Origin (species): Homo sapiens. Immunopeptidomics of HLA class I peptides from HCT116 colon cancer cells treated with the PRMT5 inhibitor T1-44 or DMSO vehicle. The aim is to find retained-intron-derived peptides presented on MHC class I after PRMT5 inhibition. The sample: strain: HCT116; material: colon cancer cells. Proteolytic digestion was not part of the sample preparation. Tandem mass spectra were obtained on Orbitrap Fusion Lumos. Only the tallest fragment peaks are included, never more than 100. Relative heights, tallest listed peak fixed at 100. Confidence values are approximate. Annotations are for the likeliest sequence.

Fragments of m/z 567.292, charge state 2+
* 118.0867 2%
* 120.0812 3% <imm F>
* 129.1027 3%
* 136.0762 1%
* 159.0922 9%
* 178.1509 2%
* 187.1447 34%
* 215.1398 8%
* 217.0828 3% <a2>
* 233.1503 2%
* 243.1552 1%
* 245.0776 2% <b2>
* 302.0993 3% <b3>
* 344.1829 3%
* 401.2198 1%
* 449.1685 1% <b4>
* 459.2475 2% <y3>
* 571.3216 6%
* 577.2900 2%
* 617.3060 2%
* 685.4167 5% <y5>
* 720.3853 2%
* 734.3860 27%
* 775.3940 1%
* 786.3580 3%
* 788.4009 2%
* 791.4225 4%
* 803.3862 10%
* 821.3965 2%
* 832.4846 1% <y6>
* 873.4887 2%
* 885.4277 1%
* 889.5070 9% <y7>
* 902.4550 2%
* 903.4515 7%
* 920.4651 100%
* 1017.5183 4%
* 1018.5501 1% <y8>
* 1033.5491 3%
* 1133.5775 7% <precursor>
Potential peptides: {"DEGFIIRHF": "90%"}
Monoisotopic mass: 1132.5665 Da
Bond coverage: 5 of 8
Protein: Unconventional myosin-VI (MYO6, Q9UM54)
Position in protein: 574-582
Precursor neutral mass: 1132.569 Da
Order not shown by the fragments: R7-F9